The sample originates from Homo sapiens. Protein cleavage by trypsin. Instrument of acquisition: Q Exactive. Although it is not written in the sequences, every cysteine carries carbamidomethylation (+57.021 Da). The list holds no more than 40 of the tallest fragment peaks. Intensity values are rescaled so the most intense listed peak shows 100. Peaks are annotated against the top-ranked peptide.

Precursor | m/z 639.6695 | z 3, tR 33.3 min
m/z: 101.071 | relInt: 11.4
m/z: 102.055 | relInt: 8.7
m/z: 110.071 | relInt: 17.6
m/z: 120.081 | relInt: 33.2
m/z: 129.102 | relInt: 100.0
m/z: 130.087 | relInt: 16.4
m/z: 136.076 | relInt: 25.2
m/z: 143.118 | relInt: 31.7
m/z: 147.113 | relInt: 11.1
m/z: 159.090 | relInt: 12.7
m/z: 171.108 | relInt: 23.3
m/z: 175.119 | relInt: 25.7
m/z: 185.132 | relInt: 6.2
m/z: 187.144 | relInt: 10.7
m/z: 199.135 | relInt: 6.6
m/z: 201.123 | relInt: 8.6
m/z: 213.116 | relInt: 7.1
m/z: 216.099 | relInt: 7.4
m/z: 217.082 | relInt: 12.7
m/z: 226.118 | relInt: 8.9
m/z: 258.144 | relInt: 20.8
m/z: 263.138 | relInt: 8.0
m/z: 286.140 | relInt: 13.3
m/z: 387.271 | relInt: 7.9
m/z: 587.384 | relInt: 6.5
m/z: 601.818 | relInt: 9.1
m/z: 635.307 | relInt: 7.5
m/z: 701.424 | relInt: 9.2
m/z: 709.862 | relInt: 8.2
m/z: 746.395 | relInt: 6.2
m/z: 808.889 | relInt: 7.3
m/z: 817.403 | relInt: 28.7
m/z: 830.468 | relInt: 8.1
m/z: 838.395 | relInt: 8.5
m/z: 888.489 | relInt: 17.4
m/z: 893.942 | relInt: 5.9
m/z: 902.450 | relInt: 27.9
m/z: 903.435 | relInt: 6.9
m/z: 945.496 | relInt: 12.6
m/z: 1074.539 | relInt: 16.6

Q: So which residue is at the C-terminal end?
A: Arginine, R.

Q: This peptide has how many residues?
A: 17 residues long.

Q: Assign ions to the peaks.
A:
175.12  y(1)
387.27  y(3)
587.38  y(5)
701.42  y(6)
830.47  y(7)
945.50  y(8)
1074.54  y(9)
601.82  y(10)^2
817.40  y(14)^2
902.45  y(16)^2
808.89  y(14)-17^2
893.94  y(16)-17^2
143.12  a(2)
258.14  GIS internal
102.06  imm E

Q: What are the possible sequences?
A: IGISETNKEDENSLLVR, very strong

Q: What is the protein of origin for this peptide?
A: CASP8-associated protein 2 (CASP8AP2, Q9UKL3), residues 646 to 662.

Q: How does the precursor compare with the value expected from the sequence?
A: The m/z calculates to 639.6690, so the error is +0.8 ppm.

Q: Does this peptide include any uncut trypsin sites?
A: Yes: after K8 (1 in all).

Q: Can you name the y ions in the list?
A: y1, y3, y5, y6, y7, y8, y9, y10, y14 and y16.